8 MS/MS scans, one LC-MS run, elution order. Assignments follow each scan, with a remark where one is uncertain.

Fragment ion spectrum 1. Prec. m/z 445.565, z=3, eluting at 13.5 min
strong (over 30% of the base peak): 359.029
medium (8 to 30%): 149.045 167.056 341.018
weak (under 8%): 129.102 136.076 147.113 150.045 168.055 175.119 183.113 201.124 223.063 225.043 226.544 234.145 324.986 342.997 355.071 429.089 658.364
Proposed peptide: EVDSTGTLKAGEK
Conf.: uncertain, 60%
Fragment matches:
mz,ion
129.102,y1-H2O
147.113,y1
201.124,a2

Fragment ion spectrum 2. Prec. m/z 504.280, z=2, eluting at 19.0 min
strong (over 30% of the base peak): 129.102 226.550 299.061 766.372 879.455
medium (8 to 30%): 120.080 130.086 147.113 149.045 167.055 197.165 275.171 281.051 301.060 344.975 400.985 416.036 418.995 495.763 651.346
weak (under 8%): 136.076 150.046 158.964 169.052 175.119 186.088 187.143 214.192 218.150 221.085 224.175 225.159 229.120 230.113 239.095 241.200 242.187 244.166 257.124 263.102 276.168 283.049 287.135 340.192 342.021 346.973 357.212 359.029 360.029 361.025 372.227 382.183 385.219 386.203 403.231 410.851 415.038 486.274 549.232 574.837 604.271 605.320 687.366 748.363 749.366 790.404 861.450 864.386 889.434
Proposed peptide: KIDFTQGAK
Conf.: secure, 99%
Formula: C45H74N12O14; Bond coverage: 7 of 8
Fragment matches:
mz,ion
129.102,y1-H2O
766.372,y7
879.455,y8
147.113,y1
275.171,y3
651.346,y6
130.086,y1-NH3
495.763,parent-NH3^2
120.080,immonium F
386.203,y4-NH3
403.231,y4
214.192,a2
242.187,b2
385.219,y4-H2O
861.450,b8
218.150,y2
224.175,b2-H2O
748.363,y7-H2O
287.135,internal TQG
357.212,b3
790.404,b7
605.320,b5
225.159,b2-NH3
486.274,b4-H2O
257.124,internal QGA

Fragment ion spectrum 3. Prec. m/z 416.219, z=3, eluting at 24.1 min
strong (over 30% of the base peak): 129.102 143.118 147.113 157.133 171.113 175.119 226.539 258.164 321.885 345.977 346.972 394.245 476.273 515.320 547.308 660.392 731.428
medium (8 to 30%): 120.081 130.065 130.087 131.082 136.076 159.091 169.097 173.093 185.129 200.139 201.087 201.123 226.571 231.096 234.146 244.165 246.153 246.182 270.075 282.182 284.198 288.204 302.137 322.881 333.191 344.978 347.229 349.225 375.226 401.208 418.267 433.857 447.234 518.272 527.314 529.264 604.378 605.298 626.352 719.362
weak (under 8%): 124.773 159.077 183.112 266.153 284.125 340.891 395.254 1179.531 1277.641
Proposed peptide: AKAEELSANWK
Conf.: probable, 90%
Formula: C55H87N15O18; Bond coverage: 7 of 10
Fragment matches:
mz,ion
129.102,y1-H2O
147.113,y1
605.298,y5
130.087,y1-NH3
333.191,y2
447.234,y3
518.272,y4
529.264,b5
200.139,b2
159.091,immonium W
183.112,b2-NH3
Probable co-eluting peptide: VALATEVK (2+, m/z 415.75): b2 171.113, y2 246.182, b3 284.198, y3 375.226, y4 476.273, y5 547.308, y6 660.392, y7 731.428

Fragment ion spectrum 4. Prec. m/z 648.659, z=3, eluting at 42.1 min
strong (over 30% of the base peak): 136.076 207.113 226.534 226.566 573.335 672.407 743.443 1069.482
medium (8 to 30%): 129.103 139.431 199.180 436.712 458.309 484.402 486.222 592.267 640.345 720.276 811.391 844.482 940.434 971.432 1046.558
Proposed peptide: YAVHHEYAETAVDVIAR
Conf.: probable, 90%
Formula: C87H130N24O27; Bond coverage: 6 of 16
Fragment matches:
mz,ion
573.335,y5
136.076,immonium Y
743.443,y7
672.407,y6
207.113,a2
592.267,b10-H2O^2
844.482,y8
458.309,y4
486.222,b8^2
971.432,b8

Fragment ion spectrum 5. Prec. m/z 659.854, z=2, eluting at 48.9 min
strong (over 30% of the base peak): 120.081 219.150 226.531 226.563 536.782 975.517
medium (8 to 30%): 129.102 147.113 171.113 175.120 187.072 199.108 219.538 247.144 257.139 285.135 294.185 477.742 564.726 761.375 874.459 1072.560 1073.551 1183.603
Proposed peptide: VFPTINNGEISK
Conf.: probable, 90%
Formula: C59H95N15O19; Bond coverage: 5 of 11
Fragment matches:
mz,ion
120.081,immonium F
536.782,y10^2
219.150,a2
975.517,y9
1072.560,y10
761.375,y7
129.102,y1-H2O
199.108,internal PT
171.113,internal PT-CO
247.144,b2
874.459,y8
147.113,y1
187.072,internal GE

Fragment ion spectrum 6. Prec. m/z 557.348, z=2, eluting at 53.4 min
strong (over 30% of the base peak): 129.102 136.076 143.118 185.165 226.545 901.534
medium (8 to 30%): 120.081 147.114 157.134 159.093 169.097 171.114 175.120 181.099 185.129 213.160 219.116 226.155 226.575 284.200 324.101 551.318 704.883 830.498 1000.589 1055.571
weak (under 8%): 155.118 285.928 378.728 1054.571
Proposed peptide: IVALQTELVK
Conf.: probable, 90%
Formula: C51H92N12O15; Bond coverage: 4 of 9
Fragment matches:
mz,ion
185.165,a2
901.534,y8
129.102,y1-H2O
213.160,b2
830.498,y7
147.114,y1
284.200,b3
1000.589,y9

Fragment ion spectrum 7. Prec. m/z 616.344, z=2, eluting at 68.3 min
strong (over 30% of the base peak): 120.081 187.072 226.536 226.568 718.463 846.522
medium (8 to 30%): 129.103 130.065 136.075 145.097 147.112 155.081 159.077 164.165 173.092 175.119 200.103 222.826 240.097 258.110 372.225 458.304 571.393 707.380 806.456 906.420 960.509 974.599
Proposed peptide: DAAQQFILVAR
Conf.: secure, 99%
Formula: C55H90N16O16; Bond coverage: 6 of 10
Fragment matches:
mz,ion
120.081,immonium F
718.463,y6
187.072,b2
846.522,y7
175.119,y1
159.077,a2
571.393,y5
258.110,b3
240.097,b3-H2O

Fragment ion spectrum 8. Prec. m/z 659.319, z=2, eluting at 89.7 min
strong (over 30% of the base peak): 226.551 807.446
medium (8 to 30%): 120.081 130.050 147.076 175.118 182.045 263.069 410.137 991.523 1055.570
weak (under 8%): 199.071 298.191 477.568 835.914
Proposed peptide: DM[Oxidation]FTPLFFGAR
Conf.: probable, 90%
Formula: C62H88N14O16S; Bond coverage: 4 of 10
Fragment matches:
mz,ion
807.446,y7
263.069,b2
120.081,immonium F
1055.570,y9
175.118,y1
410.137,b3
199.071,b2-CH4SO

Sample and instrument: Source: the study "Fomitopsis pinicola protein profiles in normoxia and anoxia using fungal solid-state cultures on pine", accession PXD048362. Species of origin: Fomitopsis pinicola. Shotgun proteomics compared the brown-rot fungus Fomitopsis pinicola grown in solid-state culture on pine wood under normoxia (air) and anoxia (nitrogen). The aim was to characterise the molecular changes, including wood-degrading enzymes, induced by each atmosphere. Proteins were proteolysed with trypsin. Source instrument: Orbitrap Exploris 480.